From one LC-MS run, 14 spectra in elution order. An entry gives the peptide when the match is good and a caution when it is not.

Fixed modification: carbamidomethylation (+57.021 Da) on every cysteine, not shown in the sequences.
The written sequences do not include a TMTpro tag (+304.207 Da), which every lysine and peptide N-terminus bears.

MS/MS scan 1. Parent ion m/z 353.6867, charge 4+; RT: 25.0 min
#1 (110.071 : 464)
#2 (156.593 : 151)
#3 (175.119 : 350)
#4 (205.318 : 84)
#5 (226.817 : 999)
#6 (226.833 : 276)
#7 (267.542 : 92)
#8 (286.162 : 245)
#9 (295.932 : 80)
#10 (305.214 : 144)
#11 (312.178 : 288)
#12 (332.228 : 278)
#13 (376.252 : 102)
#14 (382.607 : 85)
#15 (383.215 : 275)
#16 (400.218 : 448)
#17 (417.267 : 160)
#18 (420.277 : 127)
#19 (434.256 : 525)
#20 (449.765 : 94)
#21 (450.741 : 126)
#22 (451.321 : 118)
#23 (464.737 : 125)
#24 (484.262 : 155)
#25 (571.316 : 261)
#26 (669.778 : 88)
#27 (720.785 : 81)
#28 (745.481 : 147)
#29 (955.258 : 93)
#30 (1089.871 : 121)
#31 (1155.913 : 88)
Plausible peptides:
#1 EHLDETAHR [0.99]
Precursor neutral mass: 1410.718 Da
Peak identities:
* 175.119 = y1
* 312.178 = y2
* 156.593 = y2++
* 383.215 = y3
* 484.262 = y4
* 434.256 = b1
* 571.316 = b2
* 286.162 = b2++
* 400.218 = b4++
* 464.737 = b5++
* 110.071 = immonium H
* 305.214 = tag ion

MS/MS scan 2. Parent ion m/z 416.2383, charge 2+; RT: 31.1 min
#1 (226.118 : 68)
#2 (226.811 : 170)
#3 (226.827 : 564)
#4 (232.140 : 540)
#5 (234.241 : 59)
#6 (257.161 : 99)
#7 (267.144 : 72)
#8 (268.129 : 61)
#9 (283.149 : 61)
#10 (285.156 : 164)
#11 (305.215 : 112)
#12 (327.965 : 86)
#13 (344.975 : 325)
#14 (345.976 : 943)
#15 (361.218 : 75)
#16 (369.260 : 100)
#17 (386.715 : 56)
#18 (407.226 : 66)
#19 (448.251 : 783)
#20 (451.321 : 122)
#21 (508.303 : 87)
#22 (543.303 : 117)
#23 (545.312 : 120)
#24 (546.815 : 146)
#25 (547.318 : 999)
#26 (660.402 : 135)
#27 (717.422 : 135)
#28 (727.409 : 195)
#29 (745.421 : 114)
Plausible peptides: unidentified
Precursor neutral mass: 830.462 Da

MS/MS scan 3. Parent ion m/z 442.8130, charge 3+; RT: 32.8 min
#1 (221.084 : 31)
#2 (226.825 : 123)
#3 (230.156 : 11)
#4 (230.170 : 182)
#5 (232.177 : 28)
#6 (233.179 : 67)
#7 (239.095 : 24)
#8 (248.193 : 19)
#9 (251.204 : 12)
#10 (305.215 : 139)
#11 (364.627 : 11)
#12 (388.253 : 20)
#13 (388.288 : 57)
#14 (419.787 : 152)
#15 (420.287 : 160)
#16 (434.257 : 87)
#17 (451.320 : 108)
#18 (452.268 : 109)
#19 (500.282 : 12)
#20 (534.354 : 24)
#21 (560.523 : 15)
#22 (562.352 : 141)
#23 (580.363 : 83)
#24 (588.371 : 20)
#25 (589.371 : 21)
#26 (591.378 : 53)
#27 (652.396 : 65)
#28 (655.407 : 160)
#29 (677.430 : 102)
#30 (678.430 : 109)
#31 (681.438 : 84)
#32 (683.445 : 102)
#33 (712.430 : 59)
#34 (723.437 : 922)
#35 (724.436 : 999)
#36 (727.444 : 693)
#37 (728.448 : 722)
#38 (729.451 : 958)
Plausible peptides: unknown
Precursor neutral mass: 1325.417 Da

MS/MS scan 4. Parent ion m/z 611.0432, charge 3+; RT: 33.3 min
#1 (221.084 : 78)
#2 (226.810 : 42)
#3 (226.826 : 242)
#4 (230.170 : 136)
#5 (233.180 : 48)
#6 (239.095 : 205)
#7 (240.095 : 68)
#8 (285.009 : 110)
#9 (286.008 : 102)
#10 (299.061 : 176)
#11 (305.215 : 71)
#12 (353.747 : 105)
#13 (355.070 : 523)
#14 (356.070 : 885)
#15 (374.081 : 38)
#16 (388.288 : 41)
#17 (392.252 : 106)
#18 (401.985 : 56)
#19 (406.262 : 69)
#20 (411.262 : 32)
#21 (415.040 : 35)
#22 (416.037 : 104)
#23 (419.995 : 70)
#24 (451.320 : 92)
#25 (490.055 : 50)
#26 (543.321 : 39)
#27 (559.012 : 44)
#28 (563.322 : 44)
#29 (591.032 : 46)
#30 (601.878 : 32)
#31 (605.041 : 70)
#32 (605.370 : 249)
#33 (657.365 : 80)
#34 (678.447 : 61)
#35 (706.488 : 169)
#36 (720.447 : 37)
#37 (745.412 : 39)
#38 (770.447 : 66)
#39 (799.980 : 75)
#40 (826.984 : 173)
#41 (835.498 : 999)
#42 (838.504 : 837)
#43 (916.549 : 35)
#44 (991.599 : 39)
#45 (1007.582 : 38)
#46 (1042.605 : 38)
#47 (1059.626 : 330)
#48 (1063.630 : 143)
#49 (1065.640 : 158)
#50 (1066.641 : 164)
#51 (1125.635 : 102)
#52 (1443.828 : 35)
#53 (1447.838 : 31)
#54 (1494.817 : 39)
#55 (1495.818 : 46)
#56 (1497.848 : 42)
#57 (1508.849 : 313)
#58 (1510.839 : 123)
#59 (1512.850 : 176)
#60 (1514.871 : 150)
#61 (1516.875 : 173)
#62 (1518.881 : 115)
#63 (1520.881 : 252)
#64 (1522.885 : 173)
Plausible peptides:
#1 SKGEDKVR [0.85]
Precursor neutral mass: 1830.108 Da
Peak identities:
* 706.488 = y3
* 353.747 = y3++
* 411.262 = y4++
* 1007.582 = y6
* 720.447 = y7++
* 392.252 = b1
* 1125.635 = b5
* 563.322 = b5++
* 605.041 = prec-H2O+++
* 605.370 = prec-NH3+++
* 305.215 = tag ion

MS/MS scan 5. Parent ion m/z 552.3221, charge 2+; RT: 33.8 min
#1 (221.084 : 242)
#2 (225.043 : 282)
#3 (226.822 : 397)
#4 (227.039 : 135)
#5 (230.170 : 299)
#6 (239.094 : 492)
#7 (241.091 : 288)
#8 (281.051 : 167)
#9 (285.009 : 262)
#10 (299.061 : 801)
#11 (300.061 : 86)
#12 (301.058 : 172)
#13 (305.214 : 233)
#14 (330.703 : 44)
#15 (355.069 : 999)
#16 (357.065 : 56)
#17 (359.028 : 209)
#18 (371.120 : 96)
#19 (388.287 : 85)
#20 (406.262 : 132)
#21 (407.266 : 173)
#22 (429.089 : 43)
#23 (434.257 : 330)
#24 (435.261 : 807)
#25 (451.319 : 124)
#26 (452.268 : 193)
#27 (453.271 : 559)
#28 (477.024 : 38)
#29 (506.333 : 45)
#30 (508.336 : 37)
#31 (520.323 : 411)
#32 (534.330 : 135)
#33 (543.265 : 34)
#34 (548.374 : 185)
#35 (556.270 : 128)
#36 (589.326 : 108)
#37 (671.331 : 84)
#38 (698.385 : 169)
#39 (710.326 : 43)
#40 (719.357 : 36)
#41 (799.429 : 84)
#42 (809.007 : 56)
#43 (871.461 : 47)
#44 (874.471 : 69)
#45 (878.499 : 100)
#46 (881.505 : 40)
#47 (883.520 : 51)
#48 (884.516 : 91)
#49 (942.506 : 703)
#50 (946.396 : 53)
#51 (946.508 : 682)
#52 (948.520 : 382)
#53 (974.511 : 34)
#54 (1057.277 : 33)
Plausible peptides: no reliable match
Precursor neutral mass: 1102.630 Da

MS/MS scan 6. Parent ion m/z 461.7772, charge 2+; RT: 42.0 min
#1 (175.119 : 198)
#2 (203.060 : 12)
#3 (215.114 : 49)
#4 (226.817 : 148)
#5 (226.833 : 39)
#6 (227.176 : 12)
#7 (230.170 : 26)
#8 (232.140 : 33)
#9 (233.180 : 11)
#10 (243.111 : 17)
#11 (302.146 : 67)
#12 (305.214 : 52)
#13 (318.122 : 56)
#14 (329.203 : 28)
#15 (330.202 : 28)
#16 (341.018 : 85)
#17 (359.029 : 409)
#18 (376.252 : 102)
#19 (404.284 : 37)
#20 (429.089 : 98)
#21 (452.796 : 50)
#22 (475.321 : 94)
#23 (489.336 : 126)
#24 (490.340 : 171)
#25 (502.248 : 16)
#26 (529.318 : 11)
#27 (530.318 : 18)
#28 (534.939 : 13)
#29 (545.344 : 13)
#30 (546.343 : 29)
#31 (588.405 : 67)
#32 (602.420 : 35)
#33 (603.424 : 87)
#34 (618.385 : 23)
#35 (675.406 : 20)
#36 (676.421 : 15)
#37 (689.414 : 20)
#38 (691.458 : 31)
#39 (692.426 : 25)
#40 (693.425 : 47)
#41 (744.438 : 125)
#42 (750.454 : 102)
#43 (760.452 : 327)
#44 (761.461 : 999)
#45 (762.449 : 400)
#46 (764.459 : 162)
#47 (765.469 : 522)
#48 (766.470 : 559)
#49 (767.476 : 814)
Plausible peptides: no peptide assigned
Precursor neutral mass: 921.540 Da

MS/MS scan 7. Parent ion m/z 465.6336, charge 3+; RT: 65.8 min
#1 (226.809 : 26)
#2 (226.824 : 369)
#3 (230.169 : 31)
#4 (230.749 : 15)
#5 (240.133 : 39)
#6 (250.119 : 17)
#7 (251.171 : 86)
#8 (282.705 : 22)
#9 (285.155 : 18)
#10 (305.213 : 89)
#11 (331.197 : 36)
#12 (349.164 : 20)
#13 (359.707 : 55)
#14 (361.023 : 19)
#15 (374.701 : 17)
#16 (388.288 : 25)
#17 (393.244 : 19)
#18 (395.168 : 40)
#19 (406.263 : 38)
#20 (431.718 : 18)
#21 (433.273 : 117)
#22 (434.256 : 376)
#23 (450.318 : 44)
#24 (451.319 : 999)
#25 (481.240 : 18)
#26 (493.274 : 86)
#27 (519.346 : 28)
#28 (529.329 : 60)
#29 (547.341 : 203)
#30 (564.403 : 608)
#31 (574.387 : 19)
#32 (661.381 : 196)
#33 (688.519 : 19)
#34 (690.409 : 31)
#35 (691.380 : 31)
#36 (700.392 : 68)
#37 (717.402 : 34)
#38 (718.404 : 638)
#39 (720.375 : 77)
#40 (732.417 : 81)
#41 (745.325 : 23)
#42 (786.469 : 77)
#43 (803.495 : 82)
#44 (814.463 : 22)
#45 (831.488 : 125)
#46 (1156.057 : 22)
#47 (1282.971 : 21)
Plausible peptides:
#1 EINGLIK [0.90]
Precursor neutral mass: 1393.879 Da
Peak identities:
* 451.319 = y1
* 564.403 = y2
* 282.705 = y2++
* 434.256 = b1
* 547.341 = b2
* 661.381 = b3
* 718.404 = b4
* 831.488 = b5
* 529.329 = b2-H2O
* 700.392 = b4-H2O
* 814.463 = b5-NH3
* 406.263 = a1
* 519.346 = a2
* 690.409 = a4
* 803.495 = a5
* 285.155 = int. ING
* 305.213 = tag ion

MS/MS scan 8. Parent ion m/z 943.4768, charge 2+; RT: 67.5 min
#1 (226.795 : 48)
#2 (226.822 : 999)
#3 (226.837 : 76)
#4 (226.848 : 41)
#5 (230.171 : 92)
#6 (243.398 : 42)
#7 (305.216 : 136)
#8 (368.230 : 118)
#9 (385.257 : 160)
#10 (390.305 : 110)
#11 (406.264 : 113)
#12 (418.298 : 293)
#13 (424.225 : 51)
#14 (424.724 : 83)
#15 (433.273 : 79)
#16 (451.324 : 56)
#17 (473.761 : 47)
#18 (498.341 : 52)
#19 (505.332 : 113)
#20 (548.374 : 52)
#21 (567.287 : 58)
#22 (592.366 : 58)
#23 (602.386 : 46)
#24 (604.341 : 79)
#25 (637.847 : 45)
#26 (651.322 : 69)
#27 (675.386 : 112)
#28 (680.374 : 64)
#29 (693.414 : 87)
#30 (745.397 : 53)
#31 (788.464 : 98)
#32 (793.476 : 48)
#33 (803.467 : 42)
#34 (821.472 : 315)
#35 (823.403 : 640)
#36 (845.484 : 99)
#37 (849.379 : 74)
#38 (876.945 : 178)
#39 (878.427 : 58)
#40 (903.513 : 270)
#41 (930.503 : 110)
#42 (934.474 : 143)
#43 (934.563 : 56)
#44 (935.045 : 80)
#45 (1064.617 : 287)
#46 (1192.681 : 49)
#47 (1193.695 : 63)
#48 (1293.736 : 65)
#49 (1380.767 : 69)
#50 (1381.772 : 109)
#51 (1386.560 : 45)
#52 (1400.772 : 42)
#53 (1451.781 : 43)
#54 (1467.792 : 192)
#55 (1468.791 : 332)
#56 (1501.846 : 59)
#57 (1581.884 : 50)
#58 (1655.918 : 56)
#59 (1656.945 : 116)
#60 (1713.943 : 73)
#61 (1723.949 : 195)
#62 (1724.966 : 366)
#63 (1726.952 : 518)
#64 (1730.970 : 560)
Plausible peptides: no reliable match
Precursor neutral mass: 1884.939 Da
Several fragments fit a peptide of similar m/z: LSSTQPNLQNIPIR (2+), giving y3 385.257, y4 498.341, b2 505.332, b3 592.366, b4 693.414, b5 821.472, y9 1064.617, y10 1192.681, y12 1380.767, y13 1467.792

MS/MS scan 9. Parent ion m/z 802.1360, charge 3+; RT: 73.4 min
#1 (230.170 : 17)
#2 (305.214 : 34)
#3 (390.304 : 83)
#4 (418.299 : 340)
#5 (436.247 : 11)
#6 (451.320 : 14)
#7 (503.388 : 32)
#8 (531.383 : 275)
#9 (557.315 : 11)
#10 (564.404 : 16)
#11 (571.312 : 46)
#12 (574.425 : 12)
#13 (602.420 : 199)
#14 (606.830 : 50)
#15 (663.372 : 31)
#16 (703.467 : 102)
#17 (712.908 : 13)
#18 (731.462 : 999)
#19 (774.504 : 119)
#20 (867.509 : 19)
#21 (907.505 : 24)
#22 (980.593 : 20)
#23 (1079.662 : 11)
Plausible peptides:
#1 SIAETTPHALVLSTDLK [0.90]
Precursor neutral mass: 2403.386 Da
Peak identities:
* 451.320 = y1
* 564.404 = y2
* 867.509 = y5
* 980.593 = y6
* 1079.662 = y7
* 907.505 = b6
* 571.312 = b8++
* 606.830 = b9++
* 663.372 = b10++
* 712.908 = b11++
* 305.214 = tag ion

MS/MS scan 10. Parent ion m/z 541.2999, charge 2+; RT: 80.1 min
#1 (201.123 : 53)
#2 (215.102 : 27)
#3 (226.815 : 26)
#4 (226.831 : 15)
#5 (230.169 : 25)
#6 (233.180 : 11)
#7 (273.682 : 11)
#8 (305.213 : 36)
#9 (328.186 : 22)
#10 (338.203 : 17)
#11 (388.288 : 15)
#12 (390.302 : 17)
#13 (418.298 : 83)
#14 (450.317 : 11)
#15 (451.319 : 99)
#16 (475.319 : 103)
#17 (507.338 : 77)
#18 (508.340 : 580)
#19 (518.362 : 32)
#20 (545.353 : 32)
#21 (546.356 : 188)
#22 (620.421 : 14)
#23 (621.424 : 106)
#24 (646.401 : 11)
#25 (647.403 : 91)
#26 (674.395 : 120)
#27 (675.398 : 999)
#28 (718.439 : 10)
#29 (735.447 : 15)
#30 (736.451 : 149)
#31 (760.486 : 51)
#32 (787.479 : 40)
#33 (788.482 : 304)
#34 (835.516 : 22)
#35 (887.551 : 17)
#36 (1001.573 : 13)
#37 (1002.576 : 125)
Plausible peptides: unknown
Precursor neutral mass: 1080.585 Da
Several fragments fit a peptide of similar m/z: LGAEIVDLGK (3+), giving y1 451.319, b2 475.319, y2 508.340, b3 546.356, y3 621.424, b4 675.398, y4 736.451, b5 788.482, y5 835.516, b6 887.551, b7 1002.576

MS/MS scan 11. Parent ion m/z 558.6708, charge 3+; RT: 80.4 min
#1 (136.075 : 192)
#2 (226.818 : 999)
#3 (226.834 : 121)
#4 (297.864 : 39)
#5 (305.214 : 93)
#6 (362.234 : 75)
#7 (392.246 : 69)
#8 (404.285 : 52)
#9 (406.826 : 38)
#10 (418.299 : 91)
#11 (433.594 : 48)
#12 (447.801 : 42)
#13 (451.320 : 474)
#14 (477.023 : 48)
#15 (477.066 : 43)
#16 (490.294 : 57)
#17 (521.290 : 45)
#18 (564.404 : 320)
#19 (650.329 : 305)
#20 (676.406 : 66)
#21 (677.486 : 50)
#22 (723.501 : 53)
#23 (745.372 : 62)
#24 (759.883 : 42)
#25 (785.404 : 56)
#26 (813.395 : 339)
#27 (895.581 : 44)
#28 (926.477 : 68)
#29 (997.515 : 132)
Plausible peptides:
#1 SEEYLAILK [0.99]
Precursor neutral mass: 1672.991 Da
Peak identities:
* 451.320 = y1
* 564.404 = y2
* 677.486 = y3
* 392.246 = b1
* 521.290 = b2
* 650.329 = b3
* 813.395 = b4
* 926.477 = b5
* 997.515 = b6
* 785.404 = a4
* 136.075 = immonium Y
* 305.214 = tag ion

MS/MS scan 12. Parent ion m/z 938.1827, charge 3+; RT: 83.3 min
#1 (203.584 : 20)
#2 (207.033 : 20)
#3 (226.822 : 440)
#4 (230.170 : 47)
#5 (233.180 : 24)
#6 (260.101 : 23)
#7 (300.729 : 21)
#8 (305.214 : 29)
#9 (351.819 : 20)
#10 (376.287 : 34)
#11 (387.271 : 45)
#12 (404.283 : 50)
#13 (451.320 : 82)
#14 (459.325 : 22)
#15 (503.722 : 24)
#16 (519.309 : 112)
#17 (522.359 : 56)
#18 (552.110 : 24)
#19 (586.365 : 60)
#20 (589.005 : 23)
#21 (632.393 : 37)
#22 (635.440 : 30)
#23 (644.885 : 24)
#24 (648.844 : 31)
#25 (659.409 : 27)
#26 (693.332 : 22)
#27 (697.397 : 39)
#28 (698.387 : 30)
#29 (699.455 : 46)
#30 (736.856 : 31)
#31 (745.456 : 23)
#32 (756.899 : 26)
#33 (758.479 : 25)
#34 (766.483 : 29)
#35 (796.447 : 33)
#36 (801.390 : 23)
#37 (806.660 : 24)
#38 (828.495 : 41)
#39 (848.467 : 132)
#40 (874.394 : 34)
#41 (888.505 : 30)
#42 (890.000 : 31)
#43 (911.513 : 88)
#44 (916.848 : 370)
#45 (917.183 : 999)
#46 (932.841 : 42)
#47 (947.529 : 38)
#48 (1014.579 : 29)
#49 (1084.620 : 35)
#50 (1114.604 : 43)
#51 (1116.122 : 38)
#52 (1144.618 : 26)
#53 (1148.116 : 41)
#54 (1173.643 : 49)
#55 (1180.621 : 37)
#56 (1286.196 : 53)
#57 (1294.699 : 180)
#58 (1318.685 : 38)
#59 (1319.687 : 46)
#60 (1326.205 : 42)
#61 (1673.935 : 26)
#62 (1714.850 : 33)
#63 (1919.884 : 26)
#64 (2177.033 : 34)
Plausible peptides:
#1 VDLTDVQNESM(ox)KELGQLIR [0.90]
Precursor neutral mass: 2811.526 Da
Peak identities:
* 586.365 = y5
* 699.455 = y6
* 828.495 = y7
* 404.283 = b1
* 519.309 = b2
* 632.393 = b3
* 848.467 = b5
* 947.529 = b6
* 1318.685 = b9
* 376.287 = a1
* 916.848 = prec-CH4SO+++
* 305.214 = tag ion
* 917.183 = prec-CH4SO+++ iso1
* 1319.687 = b9 iso1

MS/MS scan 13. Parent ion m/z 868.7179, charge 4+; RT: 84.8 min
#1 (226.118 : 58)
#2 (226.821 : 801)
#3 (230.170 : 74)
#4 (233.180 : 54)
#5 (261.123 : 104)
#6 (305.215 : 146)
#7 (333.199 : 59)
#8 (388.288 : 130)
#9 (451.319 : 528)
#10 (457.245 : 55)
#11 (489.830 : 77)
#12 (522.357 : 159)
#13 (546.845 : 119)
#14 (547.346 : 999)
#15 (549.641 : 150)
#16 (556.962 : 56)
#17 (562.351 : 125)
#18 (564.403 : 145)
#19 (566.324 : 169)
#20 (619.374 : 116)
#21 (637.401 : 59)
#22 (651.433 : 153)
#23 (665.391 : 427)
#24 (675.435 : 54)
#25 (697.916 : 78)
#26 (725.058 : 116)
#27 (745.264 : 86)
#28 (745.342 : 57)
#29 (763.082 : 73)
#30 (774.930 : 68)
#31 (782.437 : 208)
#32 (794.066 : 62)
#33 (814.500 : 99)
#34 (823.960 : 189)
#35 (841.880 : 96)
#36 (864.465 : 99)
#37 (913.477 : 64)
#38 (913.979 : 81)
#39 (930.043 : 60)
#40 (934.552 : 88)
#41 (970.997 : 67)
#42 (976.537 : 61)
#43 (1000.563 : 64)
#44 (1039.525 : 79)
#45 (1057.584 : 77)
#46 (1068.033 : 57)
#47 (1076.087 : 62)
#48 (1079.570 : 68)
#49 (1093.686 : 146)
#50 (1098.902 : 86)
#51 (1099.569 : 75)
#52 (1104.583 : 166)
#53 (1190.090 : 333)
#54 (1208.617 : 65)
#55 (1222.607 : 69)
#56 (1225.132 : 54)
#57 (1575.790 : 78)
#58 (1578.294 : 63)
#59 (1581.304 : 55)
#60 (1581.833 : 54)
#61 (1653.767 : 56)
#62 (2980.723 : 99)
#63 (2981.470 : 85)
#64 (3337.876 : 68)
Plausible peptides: unidentified
Precursor neutral mass: 3470.842 Da

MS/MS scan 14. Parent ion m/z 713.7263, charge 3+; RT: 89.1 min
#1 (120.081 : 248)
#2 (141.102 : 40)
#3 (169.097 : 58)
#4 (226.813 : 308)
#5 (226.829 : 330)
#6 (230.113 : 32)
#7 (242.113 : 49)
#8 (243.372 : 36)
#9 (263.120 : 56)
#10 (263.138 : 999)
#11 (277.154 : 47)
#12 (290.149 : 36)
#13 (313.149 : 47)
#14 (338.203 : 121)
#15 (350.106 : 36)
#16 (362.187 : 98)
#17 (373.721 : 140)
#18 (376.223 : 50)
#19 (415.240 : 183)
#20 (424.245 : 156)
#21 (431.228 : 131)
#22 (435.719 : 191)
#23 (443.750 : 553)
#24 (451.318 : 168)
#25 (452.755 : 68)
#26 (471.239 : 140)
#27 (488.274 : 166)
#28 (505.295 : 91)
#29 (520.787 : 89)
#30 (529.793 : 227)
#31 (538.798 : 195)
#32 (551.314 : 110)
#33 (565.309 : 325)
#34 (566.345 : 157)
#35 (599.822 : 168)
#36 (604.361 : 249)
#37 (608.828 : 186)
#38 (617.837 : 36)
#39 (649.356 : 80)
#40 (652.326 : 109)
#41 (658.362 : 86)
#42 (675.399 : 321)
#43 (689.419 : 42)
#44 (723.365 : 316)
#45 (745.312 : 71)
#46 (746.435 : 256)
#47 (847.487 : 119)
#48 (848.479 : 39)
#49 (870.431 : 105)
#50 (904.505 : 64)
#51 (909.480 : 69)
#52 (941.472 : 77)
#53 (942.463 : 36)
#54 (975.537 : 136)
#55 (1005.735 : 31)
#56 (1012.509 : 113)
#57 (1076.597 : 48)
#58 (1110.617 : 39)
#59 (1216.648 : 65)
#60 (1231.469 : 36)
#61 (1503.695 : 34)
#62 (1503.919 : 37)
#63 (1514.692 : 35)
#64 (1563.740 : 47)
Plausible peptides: unidentified
Precursor neutral mass: 2138.157 Da

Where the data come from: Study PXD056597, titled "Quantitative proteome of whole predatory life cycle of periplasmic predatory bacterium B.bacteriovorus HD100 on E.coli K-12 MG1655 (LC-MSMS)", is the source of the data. Sample: Bdellovibrio bacteriovorus HD100. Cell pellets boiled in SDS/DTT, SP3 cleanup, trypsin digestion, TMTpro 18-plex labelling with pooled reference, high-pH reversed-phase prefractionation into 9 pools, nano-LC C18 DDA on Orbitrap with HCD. Sample details: strain: HD100 and K-12 MG1655; material: cell pellet; genotype: wild type; medium: Ca/HEPES buffer. Digest: trypsin. The spectra were recorded on Orbitrap Fusion Lumos.